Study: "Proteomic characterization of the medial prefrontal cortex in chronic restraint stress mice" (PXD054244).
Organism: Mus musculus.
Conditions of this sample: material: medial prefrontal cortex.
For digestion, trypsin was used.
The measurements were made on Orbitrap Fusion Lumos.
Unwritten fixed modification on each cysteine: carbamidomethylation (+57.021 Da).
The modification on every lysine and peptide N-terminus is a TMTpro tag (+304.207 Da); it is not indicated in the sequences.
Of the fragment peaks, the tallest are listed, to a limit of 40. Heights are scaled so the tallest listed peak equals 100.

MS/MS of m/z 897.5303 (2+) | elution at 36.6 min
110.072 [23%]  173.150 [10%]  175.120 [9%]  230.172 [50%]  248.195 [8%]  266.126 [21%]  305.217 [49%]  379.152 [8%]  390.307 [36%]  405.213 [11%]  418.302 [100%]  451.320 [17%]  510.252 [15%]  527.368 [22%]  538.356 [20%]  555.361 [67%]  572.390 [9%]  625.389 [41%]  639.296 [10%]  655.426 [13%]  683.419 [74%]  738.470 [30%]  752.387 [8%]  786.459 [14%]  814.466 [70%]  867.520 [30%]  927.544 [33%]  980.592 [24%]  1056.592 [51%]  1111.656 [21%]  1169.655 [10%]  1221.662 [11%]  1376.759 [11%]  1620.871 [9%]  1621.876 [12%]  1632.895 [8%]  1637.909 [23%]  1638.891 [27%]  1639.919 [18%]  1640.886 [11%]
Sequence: LHQMIELSSK, 0.99
PTMs: only the fixed ones
Elemental formula: C67[13C]14H138N16[15N]4O22S
Precursor mass error: +5.2 ppm
Cleavages seen: 9 of 9
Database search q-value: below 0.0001
Residues the ladder does not order: none
Fragment assignments:
418.302: b1
683.419: b3
814.466: b4
555.361: b2
1056.592: b6
305.217: tag ion
625.389: y3
390.307: a1
927.544: b5
867.520: y5
738.470: y4
980.592: y6
110.072: imm(H)
527.368: a2
266.126: HQ internal
1111.656: y7
538.356: y2
451.320: y1
510.252: HQMI internal
655.426: a3
1376.759: y9
1169.655: b7